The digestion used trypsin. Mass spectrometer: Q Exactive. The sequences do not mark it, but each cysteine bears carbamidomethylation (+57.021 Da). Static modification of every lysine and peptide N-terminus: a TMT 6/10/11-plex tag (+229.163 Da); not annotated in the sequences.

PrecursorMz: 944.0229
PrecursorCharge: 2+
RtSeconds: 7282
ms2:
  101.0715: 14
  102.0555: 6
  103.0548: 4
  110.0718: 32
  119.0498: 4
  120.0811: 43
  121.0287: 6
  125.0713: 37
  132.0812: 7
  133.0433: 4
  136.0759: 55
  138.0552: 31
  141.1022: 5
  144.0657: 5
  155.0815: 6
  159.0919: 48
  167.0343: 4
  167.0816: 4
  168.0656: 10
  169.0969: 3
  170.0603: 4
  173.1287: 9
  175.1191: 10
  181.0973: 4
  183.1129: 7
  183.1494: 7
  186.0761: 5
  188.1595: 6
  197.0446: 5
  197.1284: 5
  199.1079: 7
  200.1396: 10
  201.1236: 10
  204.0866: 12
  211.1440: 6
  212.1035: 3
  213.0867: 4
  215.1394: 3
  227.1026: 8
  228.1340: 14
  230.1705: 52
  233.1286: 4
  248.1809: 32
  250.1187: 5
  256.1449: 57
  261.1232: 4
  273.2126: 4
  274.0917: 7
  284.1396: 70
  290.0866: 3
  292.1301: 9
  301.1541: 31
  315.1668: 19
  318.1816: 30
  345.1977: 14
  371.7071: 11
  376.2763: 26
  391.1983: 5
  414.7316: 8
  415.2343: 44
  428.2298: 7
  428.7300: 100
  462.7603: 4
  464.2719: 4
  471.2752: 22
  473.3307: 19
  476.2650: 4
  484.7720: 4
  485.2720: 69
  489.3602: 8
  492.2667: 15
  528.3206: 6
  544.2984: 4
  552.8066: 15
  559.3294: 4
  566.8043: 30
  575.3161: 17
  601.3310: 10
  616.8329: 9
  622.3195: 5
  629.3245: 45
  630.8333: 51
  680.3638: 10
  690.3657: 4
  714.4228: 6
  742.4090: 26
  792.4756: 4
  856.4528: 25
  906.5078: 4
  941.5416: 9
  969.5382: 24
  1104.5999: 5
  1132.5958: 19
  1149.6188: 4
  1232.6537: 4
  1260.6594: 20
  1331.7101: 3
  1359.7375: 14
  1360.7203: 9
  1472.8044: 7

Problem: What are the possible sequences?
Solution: {"DFHINLYQVLPWL": "99%"}

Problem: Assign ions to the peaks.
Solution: {"101.0715": "imm Q", "110.0718": "imm H", "120.0811": "imm F", "136.0759": "imm Y", "159.0919": "imm W", "183.1494": "int LP-CO", "200.1396": "int IN-CO", "211.1440": "int LP", "228.1340": "int IN", "230.1705": "whole tag", "256.1449": "int PW-CO", "284.1396": "int PW", "292.1301": "int YQ", "318.1816": "y2", "345.1977": "b1", "391.1983": "int NLY", "415.2343": "y3", "464.2719": "a2", "476.2650": "b6-H2O++", "485.2720": "b6++", "492.2667": "b2", "528.3206": "y4", "566.8043": "b7++", "601.3310": "a3", "622.3195": "b8-NH3++", "629.3245": "b3", "630.8333": "b8++", "680.3638": "b9++", "742.4090": "b4", "856.4528": "b5", "941.5416": "a6", "969.5382": "b6", "1104.5999": "a7", "1132.5958": "b7", "1260.6594": "b8", "1359.7375": "b9", "1472.8044": "b10"}

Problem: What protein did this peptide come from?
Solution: Complement factor B (CFB, P81187), residues 737 to 749.

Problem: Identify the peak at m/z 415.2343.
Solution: What appears at m/z 415.2343 is y3, namely the last 3 residues (PWL), charge 1+.

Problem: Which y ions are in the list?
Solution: y2, y3 and y4.